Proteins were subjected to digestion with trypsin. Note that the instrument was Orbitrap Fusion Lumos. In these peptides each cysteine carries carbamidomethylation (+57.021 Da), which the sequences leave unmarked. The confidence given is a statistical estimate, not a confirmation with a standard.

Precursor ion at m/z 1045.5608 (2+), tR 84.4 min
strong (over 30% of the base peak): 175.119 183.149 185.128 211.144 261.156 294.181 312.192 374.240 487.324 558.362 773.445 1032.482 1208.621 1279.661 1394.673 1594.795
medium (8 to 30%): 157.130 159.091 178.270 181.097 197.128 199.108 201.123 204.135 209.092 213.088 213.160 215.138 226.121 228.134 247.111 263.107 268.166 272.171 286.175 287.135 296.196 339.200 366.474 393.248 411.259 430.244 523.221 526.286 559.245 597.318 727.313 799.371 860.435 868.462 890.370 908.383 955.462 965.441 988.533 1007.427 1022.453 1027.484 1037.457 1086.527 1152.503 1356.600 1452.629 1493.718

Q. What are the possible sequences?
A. LATPITVDAYGSQSQALIGGK - 0.99

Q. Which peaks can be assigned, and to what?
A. b_2 = 185.128, y_2 = 204.135, int IGG = 228.134, y_3 = 261.156, b_3-H2O = 268.166, b_3 = 286.175, int SQA = 287.135, int TPI-H2O = 294.181, int TPI = 312.192, y_4 = 374.240, int PITV = 411.259, y_5 = 487.324, int PITVD = 526.286, y_6 = 558.362, y_8 = 773.445, y_10 = 988.533, y_12 = 1208.621, y_13 = 1279.661, y_14 = 1394.673, y_16 = 1594.795

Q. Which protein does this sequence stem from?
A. Tripeptidyl-peptidase 2 (g.19477, A0A1B6G0J5, Cuerna arida), residues 926 to 946.

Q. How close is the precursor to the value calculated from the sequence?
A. Against the calculated m/z of 1045.5600, the error is +0.7 ppm.